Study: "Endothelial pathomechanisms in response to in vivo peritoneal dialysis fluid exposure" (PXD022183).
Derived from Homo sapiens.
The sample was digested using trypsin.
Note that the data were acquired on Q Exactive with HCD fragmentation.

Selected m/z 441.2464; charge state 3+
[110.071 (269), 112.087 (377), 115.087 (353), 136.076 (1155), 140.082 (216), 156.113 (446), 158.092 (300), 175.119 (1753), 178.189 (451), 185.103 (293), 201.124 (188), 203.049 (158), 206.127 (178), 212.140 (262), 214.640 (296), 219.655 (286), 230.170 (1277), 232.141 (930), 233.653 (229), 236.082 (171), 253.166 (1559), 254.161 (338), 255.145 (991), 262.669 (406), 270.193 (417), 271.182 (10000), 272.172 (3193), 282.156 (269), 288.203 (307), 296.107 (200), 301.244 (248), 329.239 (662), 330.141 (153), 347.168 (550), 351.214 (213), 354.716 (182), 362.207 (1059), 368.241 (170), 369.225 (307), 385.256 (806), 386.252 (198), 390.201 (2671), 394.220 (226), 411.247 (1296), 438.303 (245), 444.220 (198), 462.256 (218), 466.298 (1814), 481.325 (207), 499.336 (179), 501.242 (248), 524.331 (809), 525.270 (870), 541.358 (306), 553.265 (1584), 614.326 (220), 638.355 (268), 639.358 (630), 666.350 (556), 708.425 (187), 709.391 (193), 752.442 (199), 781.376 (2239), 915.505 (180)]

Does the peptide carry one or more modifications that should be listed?
Yes, the peptide has a TMT 6/10/11-plex tag on the N-terminus and carbamidomethylation on C1.

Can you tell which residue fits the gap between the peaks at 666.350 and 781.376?
Here the gap is 115.026, a match for aspartate (D) with its residue mass of 115.027.

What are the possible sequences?
#1 (tmt)-C(cam)YLDIRPR (0.99)

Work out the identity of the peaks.
175.119 y1+, 272.172 y2+, 214.640 y3++, 541.358 y4+, 271.182 y4++, 390.201 b1+, 553.265 b2+, 666.350 b3+, 781.376 b4+, 158.092 y1-NH3+, 254.161 y2-H2O+, 255.145 y2-NH3+, 411.247 y3-NH3+, 206.127 y3-NH3++, 524.331 y4-NH3+, 262.669 y4-NH3++, 639.358 y5-NH3+, 752.442 y6-NH3+, 915.505 y7-NH3+, 362.207 a1+, 525.270 a2+, 638.355 a3+, 270.193 int. IR, 112.087 immonium R-NH3, 136.076 immonium Y, 230.170 intact tag

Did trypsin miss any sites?
Zero missed sites.

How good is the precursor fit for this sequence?
Referenced to the computed m/z of 441.2465, the error is -0.1 ppm.